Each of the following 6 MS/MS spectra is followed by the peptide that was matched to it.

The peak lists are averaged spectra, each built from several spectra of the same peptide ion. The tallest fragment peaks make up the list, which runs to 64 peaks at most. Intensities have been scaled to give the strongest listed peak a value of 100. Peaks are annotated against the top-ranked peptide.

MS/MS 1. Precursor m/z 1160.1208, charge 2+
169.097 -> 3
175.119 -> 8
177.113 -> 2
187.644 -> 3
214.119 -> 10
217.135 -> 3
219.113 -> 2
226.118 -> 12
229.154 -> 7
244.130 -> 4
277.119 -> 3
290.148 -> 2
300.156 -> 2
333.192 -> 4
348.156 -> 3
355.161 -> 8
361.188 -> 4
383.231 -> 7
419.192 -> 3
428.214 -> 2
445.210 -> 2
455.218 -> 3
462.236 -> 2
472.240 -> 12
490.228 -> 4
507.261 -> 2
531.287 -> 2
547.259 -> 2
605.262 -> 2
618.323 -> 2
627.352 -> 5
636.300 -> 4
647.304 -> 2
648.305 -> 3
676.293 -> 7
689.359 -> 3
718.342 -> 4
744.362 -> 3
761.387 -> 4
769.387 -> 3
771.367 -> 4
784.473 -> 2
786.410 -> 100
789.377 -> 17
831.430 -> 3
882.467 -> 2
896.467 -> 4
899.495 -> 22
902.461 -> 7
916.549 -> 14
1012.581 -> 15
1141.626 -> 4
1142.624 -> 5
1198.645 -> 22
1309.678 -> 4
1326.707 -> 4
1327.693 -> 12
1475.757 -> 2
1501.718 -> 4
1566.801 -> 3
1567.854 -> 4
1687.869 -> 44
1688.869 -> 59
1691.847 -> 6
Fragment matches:
mz,ion
175.12,y1
290.15,y2
531.29,y4
618.32,y5
689.36,y6
786.41,y7
899.50,y8
1012.58,y9
1141.63,y10
1198.65,y11
1327.69,y12
1687.87,y16
769.39,y7-NH3
882.47,y8-NH3
1309.68,y12-H2O
169.10,internal PA
214.12,internal AAA
219.11,internal AF
277.12,internal FE
300.16,internal GEL
348.16,internal AFE
361.19,internal AAAF
419.19,internal AAFE
1142.62,y10 iso1
1688.87,y16 iso1
ID: KFEVKAAAFEGELIPASQIDR (confident)
Order not fixed by the main ion series: K1-K5, A6-F9, Q18-I19

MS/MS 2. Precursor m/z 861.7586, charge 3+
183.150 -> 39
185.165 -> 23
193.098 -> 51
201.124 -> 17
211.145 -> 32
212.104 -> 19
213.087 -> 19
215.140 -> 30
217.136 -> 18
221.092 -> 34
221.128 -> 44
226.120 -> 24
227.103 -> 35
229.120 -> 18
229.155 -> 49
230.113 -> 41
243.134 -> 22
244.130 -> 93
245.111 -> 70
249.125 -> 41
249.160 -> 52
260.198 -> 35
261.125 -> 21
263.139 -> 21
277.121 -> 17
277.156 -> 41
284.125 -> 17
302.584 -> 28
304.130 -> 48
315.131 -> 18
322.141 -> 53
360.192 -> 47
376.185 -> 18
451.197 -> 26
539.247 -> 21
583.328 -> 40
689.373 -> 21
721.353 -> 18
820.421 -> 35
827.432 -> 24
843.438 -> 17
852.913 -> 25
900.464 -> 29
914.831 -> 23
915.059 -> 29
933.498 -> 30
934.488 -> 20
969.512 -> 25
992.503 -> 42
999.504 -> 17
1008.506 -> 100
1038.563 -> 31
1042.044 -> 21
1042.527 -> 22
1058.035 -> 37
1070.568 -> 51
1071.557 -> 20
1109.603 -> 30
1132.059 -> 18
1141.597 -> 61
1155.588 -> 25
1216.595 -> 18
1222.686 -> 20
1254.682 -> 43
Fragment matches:
mz,ion
260.20,y2
721.35,y5
820.42,y6
933.50,y7
1070.57,y8
1141.60,y9
1254.68,y10
900.46,y15 2+
1008.51,y17 2+
1058.04,y18 2+
221.09,b2
322.14,b3
999.50,y17-H2O 2+
304.13,b3-H2O
451.20,b4-H2O
193.10,a2
934.49,y7 iso1
1071.56,y8 iso1
ID: GYTFVSETDTEVIAHLVNWE[Dioxidation]LK (confident)
Order not fixed by the main ion series: G1-Y2, S6-E7, T8-V12, N18-E20, L21-K22

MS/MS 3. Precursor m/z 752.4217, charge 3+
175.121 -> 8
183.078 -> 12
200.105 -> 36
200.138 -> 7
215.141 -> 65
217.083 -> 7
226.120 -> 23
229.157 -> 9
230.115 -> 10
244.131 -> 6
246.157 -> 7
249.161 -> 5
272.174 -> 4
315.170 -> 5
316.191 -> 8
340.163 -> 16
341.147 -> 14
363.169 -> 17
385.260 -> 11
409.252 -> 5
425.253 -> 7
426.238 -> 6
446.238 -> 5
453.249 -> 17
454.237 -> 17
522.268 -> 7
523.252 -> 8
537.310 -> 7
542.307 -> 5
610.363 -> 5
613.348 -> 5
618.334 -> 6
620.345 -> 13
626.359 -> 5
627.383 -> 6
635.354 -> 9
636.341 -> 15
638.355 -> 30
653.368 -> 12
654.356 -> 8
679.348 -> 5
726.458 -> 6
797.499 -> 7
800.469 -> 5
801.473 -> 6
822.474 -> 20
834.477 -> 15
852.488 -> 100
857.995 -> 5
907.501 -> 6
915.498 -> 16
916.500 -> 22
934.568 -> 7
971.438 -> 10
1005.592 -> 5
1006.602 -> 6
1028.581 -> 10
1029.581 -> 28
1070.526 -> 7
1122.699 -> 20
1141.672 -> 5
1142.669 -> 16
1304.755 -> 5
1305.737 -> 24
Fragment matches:
mz,ion
175.12,y1
272.17,y2
385.26,y3
726.46,y6
797.50,y7
934.57,y8
1005.59,y9
1304.76,y12
1028.58,y19 2+
200.14,b2
315.17,b3
542.31,b5
613.35,b6
1006.60,y9 iso1
ID: AKDLNAPQLDALAHALLDIPR (probable)
Order not fixed by the main ion series: A1-K2, L4-N5, P7-L9, D10-L12, L16-D18

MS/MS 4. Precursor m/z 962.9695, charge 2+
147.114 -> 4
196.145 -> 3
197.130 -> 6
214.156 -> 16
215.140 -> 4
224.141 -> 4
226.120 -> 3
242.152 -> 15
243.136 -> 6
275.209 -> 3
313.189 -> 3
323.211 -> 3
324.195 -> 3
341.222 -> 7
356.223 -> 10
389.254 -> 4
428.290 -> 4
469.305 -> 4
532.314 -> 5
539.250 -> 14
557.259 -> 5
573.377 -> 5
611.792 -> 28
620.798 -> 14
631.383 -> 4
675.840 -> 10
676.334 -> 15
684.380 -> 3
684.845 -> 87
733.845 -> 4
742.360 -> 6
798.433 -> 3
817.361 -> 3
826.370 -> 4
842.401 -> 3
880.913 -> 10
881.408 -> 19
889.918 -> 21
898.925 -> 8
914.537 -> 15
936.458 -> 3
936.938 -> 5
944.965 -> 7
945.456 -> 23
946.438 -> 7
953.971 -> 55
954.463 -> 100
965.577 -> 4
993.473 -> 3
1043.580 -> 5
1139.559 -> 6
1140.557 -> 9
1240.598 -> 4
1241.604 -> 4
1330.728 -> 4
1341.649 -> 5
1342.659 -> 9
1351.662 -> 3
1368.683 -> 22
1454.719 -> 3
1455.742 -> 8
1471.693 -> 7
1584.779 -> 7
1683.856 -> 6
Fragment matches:
mz,ion
147.11,y1
275.21,y2
389.25,y3
573.38,y5
1330.73,y11
742.36,y12 2+
842.40,y14 2+
242.15,b2
313.19,b3
889.92,b15 2+
733.85,y12-NH3 2+
224.14,b2-H2O
880.91,b15-H2O 2+
881.41,b15-NH3 2+
214.16,a2
953.97,parent-H2O 2+
954.46,parent-NH3 2+
ID: QLAEDPFNNWVALNKK with a potassium ion in place of a proton (+37.956 Da) (unlocalised) (confident)

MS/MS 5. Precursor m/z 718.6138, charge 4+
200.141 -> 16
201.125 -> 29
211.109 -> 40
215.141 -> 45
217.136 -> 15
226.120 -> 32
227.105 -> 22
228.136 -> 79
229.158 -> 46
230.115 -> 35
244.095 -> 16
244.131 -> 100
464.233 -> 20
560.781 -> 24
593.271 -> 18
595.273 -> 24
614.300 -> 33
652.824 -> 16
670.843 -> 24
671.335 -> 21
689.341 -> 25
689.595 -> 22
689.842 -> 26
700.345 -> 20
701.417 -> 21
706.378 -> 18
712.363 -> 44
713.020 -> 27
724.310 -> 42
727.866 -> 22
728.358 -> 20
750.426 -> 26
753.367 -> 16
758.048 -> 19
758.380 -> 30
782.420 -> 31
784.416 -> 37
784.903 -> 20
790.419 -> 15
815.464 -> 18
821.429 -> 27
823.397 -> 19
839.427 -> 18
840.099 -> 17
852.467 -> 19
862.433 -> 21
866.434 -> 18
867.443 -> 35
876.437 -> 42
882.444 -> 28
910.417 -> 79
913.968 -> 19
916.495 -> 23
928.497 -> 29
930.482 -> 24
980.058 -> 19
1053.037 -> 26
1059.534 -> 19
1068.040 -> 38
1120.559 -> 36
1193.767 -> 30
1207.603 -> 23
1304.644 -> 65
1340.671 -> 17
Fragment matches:
mz,ion
464.23,y4
595.27,y5
724.31,y6
823.40,y7
910.42,y8
1120.56,y10
560.78,y10 2+
1207.60,y11
1304.64,y12
652.82,y12 2+
1068.04,y20 2+
758.05,y21 3+
839.43,y23 3+
228.14,b2
671.34,b12 2+
727.87,b13 2+
784.42,b14 2+
1059.53,y20-NH3 2+
211.11,b2-NH3
867.44,b16-H2O 2+
1340.67,b25-NH3 2+
200.14,a2
201.13,internal IS
728.36,b13 2+ iso1
758.38,y21 3+ iso1
ID: VQQMIHPGVEALLLPSPISVEMSAMR and a potassium ion in place of a proton (+37.956 Da), position not fixed by the fragments (confident)

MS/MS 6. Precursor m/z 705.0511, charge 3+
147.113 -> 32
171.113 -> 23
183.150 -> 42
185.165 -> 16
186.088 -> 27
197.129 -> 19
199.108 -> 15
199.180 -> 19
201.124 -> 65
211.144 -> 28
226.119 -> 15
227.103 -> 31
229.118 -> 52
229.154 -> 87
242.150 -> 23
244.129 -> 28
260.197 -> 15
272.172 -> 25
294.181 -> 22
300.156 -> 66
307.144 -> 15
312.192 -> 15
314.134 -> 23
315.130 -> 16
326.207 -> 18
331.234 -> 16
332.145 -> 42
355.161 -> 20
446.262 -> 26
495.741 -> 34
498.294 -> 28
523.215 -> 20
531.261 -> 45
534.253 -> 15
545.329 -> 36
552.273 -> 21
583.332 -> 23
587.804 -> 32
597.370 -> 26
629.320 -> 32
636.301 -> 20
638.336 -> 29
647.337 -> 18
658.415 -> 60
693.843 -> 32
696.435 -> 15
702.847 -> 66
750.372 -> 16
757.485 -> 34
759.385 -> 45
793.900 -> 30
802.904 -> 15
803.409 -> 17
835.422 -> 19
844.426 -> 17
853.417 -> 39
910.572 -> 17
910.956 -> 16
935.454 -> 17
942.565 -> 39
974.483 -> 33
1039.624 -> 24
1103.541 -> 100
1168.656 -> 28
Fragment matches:
mz,ion
147.11,y1
260.20,y2
331.23,y3
446.26,y4
545.33,y5
658.42,y6
757.49,y7
942.57,y9
211.14,b2
312.19,b3
294.18,b3-H2O
183.15,a2
ID: PITETLSGSGDLGQVLVDAIK (confident)
Order not fixed by the main ion series: P1-I2, E4-L12, G13-Q14

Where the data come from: The material is from Escherichia coli. Fragmentation = HCD.